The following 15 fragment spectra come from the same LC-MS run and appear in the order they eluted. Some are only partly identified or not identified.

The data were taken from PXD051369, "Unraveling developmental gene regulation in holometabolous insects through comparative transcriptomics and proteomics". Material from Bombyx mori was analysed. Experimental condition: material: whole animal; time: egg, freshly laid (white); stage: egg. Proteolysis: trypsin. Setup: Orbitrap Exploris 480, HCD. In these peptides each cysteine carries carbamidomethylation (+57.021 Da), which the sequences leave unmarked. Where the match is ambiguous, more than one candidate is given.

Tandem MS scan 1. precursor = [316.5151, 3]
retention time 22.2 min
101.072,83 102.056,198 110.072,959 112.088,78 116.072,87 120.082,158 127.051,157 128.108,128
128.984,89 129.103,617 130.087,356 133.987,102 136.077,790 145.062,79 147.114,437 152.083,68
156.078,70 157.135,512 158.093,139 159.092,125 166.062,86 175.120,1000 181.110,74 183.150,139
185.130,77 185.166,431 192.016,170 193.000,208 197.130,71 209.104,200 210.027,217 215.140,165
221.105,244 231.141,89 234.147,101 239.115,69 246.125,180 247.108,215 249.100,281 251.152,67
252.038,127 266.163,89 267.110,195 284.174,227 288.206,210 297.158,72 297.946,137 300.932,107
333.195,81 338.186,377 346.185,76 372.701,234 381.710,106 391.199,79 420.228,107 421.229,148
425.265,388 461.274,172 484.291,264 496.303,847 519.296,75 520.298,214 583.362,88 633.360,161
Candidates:
#1 ALEHAHLR picked at isotope +1, probability 0.99
Fragment assignments: 102.056 = imm(E); 110.072 = imm(H); 112.088 = imm(R-NH3); 157.135 = a2; 158.093 = y1-NH3; 175.120 = y1; 185.130 = b2; 288.206 = y2; 372.701 = y6-H2O²⁺; 381.710 = y6²⁺; 425.265 = y3; 496.303 = y4; 633.360 = y5

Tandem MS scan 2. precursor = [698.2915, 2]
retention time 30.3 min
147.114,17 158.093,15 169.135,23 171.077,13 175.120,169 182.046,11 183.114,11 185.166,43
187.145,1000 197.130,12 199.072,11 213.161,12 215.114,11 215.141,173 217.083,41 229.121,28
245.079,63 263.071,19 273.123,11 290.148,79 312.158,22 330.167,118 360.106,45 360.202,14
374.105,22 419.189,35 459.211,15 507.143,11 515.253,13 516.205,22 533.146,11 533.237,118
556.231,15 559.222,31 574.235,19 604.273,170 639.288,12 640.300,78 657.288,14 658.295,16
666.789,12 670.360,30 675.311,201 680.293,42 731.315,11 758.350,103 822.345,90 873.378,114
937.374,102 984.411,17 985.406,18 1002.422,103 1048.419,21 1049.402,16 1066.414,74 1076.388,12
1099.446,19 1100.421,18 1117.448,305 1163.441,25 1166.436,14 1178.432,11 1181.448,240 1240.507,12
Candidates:
#1 TLDEDM(ox)AANEDR, probability 0.99
Fragment assignments: 158.093 = y1-NH3; 175.120 = y1; 187.145 = a2; 197.130 = b2-H2O; 215.141 = b2; 217.083 = int DE-CO; 229.121 = int LD; 245.079 = int DE; 263.071 = int DM(ox); 273.123 = y2-NH3; 290.148 = y2; 312.158 = b3-H2O; 330.167 = b3; 360.106 = int DED; 419.189 = y3; 459.211 = b4; 507.143 = int DEDM(ox); 516.205 = y4-NH3; 533.237 = y4; 556.231 = b5-H2O; 574.235 = b5; 604.273 = y5; 675.311 = y6; 758.350 = y7-CH4SO; 822.345 = y7; 873.378 = y8-CH4SO; 937.374 = y8; 1002.422 = y9-CH4SO; 1048.419 = y9-H2O; 1049.402 = y9-NH3; 1066.414 = y9; 1117.448 = y10-CH4SO; 1163.441 = y10-H2O; 1181.448 = y10

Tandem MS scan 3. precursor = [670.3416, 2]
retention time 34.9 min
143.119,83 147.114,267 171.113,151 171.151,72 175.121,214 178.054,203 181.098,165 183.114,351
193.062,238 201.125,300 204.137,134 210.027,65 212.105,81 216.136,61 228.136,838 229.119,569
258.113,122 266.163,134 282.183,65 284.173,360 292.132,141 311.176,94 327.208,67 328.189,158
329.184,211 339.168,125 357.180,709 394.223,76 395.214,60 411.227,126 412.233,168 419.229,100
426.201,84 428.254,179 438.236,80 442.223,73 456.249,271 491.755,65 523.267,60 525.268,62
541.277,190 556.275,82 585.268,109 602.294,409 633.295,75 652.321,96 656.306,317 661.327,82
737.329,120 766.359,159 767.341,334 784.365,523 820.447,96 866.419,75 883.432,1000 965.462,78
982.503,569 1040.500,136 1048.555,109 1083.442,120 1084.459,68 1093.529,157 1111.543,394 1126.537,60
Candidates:
#1 GAVEVVQDEQHK picked at isotope +1, probability 0.99
Fragment assignments: 143.119 = int AV-CO; 147.114 = y1; 171.113 = int AV; 201.125 = int VE-CO; 228.136 = b3; 229.119 = int VE; 258.113 = int EQ; 266.163 = y2-H2O; 284.173 = y2; 327.208 = int VVQ; 328.189 = int VEV; 329.184 = a4; 339.168 = b4-H2O; 357.180 = b4; 394.223 = y3-H2O; 412.233 = y3; 428.254 = a5; 438.236 = b5-H2O; 442.223 = y7²⁺; 456.249 = b5; 491.755 = y8²⁺; 523.267 = y4-H2O; 541.277 = y4; 556.275 = y9²⁺; 656.306 = y5; 661.327 = precursor-NH3²⁺; 766.359 = y6-H2O; 767.341 = y6-NH3; 784.365 = y6; 883.432 = y7; 982.503 = y8; 1093.529 = y9-H2O; 1111.543 = y9

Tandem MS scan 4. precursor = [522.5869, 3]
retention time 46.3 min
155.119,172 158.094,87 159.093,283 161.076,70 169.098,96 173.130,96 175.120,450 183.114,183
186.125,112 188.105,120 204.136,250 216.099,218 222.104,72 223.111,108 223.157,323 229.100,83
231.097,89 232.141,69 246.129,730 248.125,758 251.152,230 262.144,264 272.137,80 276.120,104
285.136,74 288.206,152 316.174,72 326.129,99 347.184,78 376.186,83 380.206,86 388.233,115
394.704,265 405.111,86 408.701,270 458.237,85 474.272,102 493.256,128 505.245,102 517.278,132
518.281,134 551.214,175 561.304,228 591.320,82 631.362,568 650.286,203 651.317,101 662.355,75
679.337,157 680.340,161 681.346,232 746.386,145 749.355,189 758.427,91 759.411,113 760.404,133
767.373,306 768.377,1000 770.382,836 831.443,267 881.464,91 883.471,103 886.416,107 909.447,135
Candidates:
#1 HLNQWHVVCEDK picked at isotope +1, probability 0.99
Fragment assignments: 159.093 = imm(W); 223.157 = a2; 251.152 = b2; 262.144 = y2; 347.184 = b3-H2O; 408.701 = b6²⁺; 458.237 = b7²⁺; 493.256 = b4; 551.214 = y4; 650.286 = y5; 679.337 = b5; 680.340 = b5 13C; 749.355 = y6; 886.416 = y7

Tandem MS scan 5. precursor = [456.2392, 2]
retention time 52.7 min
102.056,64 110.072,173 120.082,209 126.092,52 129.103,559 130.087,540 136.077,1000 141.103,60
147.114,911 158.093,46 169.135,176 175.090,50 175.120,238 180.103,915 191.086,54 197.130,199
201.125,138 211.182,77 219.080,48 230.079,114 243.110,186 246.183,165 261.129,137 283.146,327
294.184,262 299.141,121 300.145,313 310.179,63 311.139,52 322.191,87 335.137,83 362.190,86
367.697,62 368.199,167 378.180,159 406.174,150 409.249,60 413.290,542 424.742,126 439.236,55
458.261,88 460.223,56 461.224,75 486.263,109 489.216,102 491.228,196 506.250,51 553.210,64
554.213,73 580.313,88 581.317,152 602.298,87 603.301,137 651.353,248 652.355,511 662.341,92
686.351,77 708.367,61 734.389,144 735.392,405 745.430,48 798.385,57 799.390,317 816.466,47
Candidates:
#1 IM(ox)AGNYVK, probability 0.99
Fragment assignments: 129.103 = y1-H2O; 130.087 = y1-NH3; 136.077 = imm(Y); 147.114 = y1; 197.130 = b2-CH4SO; 243.110 = int AGN; 246.183 = y2; 261.129 = b2; 335.137 = int GNY; 406.174 = int AGNY; 409.249 = y3; 439.236 = b5-CH4SO; 580.313 = y5; 602.298 = b6-CH4SO; 651.353 = y6; 734.389 = y7-CH4SO; 798.385 = y7

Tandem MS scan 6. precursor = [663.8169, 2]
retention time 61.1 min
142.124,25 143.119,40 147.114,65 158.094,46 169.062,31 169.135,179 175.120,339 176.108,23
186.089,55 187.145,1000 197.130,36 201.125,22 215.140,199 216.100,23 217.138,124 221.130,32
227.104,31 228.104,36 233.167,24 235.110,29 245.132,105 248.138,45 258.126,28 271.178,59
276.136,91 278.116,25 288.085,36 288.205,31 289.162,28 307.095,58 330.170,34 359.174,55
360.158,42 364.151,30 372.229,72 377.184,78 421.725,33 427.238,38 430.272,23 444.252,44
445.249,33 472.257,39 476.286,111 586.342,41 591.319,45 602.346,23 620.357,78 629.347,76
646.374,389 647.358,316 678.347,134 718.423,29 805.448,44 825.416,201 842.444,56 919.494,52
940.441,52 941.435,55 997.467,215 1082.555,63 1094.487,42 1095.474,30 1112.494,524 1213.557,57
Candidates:
#1 TLN(deam)GDFSDTTVR, probability 0.99
Fragment assignments: 158.094 = y1-NH3; 175.120 = y1; 187.145 = a2; 197.130 = b2-H2O; 201.125 = int TV; 215.140 = b2; 235.110 = int FS; 288.085 = int N(deam)GD; 330.170 = b3; 476.286 = y4; 591.319 = y5; 678.347 = y6; 825.416 = y7; 940.441 = y8; 997.467 = y9; 1094.487 = y10-H2O; 1095.474 = y10-NH3; 1112.494 = y10

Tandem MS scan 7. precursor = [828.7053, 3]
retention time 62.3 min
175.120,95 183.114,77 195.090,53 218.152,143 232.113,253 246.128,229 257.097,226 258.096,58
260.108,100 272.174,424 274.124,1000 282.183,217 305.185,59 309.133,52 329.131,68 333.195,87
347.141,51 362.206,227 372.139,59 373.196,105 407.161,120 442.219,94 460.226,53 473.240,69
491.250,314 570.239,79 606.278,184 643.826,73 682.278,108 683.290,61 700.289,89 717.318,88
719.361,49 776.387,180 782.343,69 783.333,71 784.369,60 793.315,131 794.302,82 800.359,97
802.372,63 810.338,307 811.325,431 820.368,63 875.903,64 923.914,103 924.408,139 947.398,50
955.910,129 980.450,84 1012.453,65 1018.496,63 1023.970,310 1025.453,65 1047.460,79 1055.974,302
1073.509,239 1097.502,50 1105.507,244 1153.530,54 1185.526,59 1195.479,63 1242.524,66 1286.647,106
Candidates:
#1 LCVSLCM(ox)ANRDENQGIDEGSAK picked at isotope +1, probability 0.99
Fragment assignments: 218.152 = y2; 232.113 = int CV-CO; 246.128 = y5²⁺; 260.108 = int CV; 274.124 = b2; 305.185 = y3; 329.131 = int CVS-H2O; 347.141 = int CVS; 362.206 = y4; 373.196 = b3; 442.219 = b4-H2O; 460.226 = b4; 473.240 = y5-H2O; 491.250 = y5; 606.278 = y6; 719.361 = y7; 776.387 = y8; 802.372 = y15²⁺; 875.903 = y16²⁺; 923.914 = y17-CH4SO²⁺; 924.408 = y17-CH4SO²⁺ 13C; 947.398 = y17-NH3²⁺; 955.910 = y17²⁺; 980.450 = y18-CH4SO²⁺; 1012.453 = y18²⁺; 1018.496 = y10; 1023.970 = y19-CH4SO²⁺; 1047.460 = b9-H2O; 1055.974 = y19²⁺; 1073.509 = y20-CH4SO²⁺; 1105.507 = y20²⁺; 1185.526 = y21²⁺

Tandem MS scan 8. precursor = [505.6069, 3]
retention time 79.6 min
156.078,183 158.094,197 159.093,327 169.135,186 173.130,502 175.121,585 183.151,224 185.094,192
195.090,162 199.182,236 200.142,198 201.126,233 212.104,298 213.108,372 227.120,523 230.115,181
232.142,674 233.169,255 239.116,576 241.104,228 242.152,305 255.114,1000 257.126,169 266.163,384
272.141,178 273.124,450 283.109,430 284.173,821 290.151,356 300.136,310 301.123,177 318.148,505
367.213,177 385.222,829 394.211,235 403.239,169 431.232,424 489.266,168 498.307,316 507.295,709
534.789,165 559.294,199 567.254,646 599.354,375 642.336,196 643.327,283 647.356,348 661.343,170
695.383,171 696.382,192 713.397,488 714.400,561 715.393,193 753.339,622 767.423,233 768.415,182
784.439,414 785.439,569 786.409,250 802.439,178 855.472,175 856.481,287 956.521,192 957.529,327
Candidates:
#1 (ac)-QFIQTAANTITHK, probability 0.90
Fragment assignments: 257.126 = int AAN; 266.163 = y2-H2O; 284.173 = y2; 290.151 = a2; 300.136 = b2-H2O; 301.123 = b2-NH3; 318.148 = b2; 367.213 = y3-H2O; 385.222 = y3; 403.239 = a3; 431.232 = b3; 498.307 = y4; 559.294 = b4; 599.354 = y5; 642.336 = b5-H2O; 695.383 = y6-H2O; 696.382 = y6-NH3; 713.397 = y6; 784.439 = y7; 855.472 = y8; 956.521 = y9

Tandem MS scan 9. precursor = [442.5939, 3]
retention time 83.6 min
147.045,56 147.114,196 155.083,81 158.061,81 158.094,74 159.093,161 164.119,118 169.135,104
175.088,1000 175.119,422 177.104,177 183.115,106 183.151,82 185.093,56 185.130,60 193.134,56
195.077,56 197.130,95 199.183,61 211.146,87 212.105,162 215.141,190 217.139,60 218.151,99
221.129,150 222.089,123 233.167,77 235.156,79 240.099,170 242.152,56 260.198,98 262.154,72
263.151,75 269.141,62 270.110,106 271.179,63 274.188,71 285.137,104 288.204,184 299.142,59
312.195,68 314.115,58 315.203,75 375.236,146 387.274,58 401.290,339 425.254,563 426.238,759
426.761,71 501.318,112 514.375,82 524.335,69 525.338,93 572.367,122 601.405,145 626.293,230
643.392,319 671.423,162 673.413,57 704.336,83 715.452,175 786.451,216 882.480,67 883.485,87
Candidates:
#1 NPLFHNSLILR picked at isotope +2, probability 0.99
Fragment assignments: 158.094 = y1-NH3; 175.119 = y1; 195.077 = b2-NH3; 212.105 = b2; 271.179 = y2-NH3; 288.204 = y2; 401.290 = y3; 426.761 = y7²⁺; 514.375 = y4; 601.405 = y5; 715.452 = y6

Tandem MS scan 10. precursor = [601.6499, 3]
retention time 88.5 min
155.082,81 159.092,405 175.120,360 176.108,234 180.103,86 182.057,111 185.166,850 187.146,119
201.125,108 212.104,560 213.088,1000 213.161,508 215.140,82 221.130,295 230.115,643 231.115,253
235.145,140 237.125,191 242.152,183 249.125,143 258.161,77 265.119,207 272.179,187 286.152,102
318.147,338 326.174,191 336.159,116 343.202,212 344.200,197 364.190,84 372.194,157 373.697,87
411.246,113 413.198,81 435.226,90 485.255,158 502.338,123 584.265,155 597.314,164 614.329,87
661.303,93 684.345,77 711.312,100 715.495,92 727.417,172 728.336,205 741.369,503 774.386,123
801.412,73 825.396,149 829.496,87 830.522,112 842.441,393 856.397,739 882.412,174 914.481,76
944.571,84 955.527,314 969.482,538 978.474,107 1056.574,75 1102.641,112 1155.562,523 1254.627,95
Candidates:
#1 VLATYVWIDGSGEHVR picked at isotope +1, probability 0.99
Fragment assignments: 159.092 = imm(W); 175.120 = y1; 185.166 = a2; 213.161 = b2; 318.147 = int ATY-H2O; 336.159 = int ATY; 364.190 = int TYV; 411.246 = y3; 435.226 = int ATYV; 597.314 = y5; 684.345 = y6; 741.369 = y7; 856.397 = y8; 969.482 = y9; 1155.562 = y10; 1254.627 = y11

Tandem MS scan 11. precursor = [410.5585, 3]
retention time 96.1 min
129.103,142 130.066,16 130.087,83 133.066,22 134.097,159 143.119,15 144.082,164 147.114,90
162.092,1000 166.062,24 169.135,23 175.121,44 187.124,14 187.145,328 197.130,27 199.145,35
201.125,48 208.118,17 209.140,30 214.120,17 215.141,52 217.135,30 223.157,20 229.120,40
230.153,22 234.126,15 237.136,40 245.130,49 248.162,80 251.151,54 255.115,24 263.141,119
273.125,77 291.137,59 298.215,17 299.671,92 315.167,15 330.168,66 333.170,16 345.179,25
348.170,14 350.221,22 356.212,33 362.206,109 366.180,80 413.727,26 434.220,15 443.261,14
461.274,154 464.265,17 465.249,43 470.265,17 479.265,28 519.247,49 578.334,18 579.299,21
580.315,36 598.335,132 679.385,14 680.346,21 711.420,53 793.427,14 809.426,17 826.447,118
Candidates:
#1 (ac)-FTLDLHVNTK, probability 0.85
Fragment assignments: 129.103 = y1-H2O; 130.087 = y1-NH3; 147.114 = y1; 162.092 = a1; 187.145 = int TL-CO; 197.130 = int TL-H2O; 201.125 = int LD-CO; 209.140 = int HV-CO; 214.120 = int VN; 215.141 = int TL; 223.157 = int LH-CO; 229.120 = int LD; 230.153 = y2-H2O; 237.136 = int HV; 248.162 = y2; 251.151 = int LH; 263.141 = a2; 273.125 = b2-H2O; 291.137 = b2; 299.671 = y5²⁺; 315.167 = int VNT; 330.168 = int TLD; 345.179 = y3-NH3; 350.221 = int LHV; 356.212 = y6²⁺; 362.206 = y3; 366.180 = int DLH; 413.727 = y7²⁺; 443.261 = y4-H2O; 461.274 = y4; 464.265 = int LHVN; 465.249 = int DLHV; 470.265 = y8²⁺; 479.265 = int LDLH; 519.247 = b4; 598.335 = y5; 711.420 = y6; 809.426 = y7-NH3; 826.447 = y7

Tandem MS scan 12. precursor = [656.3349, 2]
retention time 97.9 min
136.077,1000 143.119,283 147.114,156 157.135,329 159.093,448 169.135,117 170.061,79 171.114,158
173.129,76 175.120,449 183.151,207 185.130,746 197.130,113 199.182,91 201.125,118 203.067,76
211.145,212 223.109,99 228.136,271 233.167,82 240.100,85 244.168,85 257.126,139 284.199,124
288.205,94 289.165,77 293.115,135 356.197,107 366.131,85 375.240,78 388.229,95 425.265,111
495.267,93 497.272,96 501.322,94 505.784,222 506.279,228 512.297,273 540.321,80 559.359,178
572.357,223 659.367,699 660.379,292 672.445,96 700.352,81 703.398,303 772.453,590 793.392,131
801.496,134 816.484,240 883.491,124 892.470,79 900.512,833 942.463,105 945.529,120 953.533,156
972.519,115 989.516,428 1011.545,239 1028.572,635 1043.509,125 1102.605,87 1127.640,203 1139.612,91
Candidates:
#1 SDYELMALVNR picked at isotope +1, probability 0.90
Fragment assignments: 136.077 = imm(Y); 175.120 = y1; 203.067 = b2; 284.199 = int ALV; 289.165 = y2; 366.131 = b3; 388.229 = y3; 501.322 = y4; 572.357 = y5; 703.398 = y6; 816.484 = y7; 945.529 = y8

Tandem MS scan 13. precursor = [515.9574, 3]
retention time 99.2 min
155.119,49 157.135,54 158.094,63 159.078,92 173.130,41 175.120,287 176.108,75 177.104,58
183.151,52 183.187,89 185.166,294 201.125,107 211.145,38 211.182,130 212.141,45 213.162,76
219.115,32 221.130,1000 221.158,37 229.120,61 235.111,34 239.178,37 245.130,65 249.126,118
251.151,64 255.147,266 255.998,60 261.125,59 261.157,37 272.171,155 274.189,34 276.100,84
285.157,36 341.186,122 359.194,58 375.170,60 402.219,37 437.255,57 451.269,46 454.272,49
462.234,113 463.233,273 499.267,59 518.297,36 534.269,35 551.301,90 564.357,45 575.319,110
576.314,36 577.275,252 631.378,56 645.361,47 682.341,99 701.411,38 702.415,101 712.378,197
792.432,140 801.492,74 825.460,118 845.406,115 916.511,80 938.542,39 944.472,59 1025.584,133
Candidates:
#1 TFSALSIIHLSNNK picked at isotope +1, probability 0.99
Fragment assignments: 221.130 = a2; 249.126 = b2; 261.157 = y2; 359.194 = int SALS; 451.269 = int SIIH; 462.234 = y4; 575.319 = y5; 712.378 = y6; 825.460 = y7; 938.542 = y8; 1025.584 = y9

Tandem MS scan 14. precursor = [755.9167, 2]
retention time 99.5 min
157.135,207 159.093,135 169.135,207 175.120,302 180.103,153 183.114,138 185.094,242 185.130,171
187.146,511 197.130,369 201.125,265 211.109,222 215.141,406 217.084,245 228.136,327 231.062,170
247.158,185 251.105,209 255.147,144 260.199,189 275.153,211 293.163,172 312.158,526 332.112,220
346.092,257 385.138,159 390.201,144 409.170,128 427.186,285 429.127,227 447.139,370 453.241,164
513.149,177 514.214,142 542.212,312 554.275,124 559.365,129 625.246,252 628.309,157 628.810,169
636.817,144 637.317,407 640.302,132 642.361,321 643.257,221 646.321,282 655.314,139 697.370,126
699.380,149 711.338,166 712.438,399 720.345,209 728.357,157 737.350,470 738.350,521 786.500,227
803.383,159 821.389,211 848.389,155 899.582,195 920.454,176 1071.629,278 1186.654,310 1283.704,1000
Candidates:
#1 VQPN(deam)GDINLLTGIR, probability 0.80
Fragment assignments: 175.120 = y1; 211.109 = b2-NH3; 228.136 = b2; 385.138 = int PN(deam)GD; 559.365 = y5; 642.361 = y12²⁺; 697.370 = y13-H2O²⁺; 786.500 = y7; 821.389 = b8-H2O; 899.582 = y8; 1071.629 = y10; 1186.654 = y11; 1283.704 = y12

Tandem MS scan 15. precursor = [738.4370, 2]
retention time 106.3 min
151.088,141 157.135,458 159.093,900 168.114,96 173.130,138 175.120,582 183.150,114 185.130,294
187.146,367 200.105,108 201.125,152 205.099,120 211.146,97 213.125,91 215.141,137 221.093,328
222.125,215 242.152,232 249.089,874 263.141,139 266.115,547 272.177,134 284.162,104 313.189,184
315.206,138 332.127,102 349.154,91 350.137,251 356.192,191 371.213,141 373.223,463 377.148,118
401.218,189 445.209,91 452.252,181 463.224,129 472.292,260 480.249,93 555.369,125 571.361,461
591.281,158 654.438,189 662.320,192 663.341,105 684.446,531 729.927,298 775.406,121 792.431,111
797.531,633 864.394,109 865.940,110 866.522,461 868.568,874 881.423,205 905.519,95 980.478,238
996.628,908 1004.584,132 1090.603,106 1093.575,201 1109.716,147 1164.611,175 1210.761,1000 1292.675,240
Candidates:
#1 KDTIQALIVVPTR + a sodium ion in place of a proton (+21.982 Da) (site open), probability 0.90
Fragment assignments: 157.135 = int AL-CO; 175.120 = y1; 185.130 = int AL; 187.146 = int TI-CO; 200.105 = int QA; 215.141 = int TI; 242.152 = int IQ; 249.089 = b2-NH3; 266.115 = b2; 313.189 = int IQA; 349.154 = b3-H2O; 350.137 = b3-NH3; 356.192 = y3-NH3; 373.223 = y3; 452.252 = a4; 463.224 = b4-NH3; 472.292 = y4; 480.249 = b4; 571.361 = y5; 591.281 = b5-NH3; 662.320 = b6-NH3; 684.446 = y6; 729.927 = precursor-NH3²⁺; 775.406 = b7-NH3; 792.431 = b7; 797.531 = y7; 868.568 = y8; 905.519 = b8; 996.628 = y9; 1004.584 = b9; 1109.716 = y10; 1210.761 = y11